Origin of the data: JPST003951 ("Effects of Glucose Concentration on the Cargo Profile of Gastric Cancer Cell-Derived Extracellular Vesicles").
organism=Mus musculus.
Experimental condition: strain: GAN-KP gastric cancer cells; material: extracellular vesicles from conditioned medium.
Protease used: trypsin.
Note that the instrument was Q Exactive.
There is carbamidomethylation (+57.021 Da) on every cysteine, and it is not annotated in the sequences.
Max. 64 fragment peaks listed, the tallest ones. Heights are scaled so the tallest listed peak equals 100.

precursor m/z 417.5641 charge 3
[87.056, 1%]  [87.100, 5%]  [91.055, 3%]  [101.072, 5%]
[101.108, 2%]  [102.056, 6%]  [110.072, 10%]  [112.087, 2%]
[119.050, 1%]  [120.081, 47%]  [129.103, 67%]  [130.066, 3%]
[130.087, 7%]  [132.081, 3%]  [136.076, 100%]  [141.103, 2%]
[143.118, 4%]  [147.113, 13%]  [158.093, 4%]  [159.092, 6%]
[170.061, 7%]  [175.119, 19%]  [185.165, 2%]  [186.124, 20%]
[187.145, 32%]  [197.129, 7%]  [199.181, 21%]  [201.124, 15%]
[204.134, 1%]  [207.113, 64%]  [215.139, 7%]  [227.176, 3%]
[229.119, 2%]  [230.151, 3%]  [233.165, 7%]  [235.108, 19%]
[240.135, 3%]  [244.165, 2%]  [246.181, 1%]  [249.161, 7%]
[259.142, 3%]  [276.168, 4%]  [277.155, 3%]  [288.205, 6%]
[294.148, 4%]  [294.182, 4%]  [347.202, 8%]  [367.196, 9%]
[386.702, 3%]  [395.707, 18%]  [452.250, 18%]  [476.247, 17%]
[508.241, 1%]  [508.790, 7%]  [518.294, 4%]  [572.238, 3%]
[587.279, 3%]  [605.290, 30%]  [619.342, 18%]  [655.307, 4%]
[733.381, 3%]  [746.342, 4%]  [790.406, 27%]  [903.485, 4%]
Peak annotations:
m/z 101.108: immonium K
m/z 102.056: immonium E
m/z 112.087: immonium R-NH3
m/z 136.076: immonium Y
m/z 158.093: y1-NH3
m/z 175.119: y1
m/z 186.124: int(GK)
m/z 199.181: int(LL-CO)
m/z 207.113: a2
m/z 227.176: int(LL)
m/z 235.108: b2
m/z 249.161: int(YL-CO)
m/z 259.142: y2-NH3
m/z 276.168: y2
m/z 277.155: int(YL)
m/z 347.202: y3
m/z 367.196: y6++
m/z 386.702: y7-H2O++
m/z 395.707: y7++
m/z 452.250: y8++
m/z 476.247: y4
m/z 508.790: y9++
m/z 518.294: b5
m/z 587.279: y5-H2O
m/z 605.290: y5
m/z 733.381: y6
m/z 790.406: y7
m/z 903.485: y8
Match: AYLLGKEEATR 99%
Mods: none | Matched intensity: 58% | Protein: Sequestosome-1 (Sqstm1, Q64337) | Species: Mus musculus | Observed mass: 1249.670 Da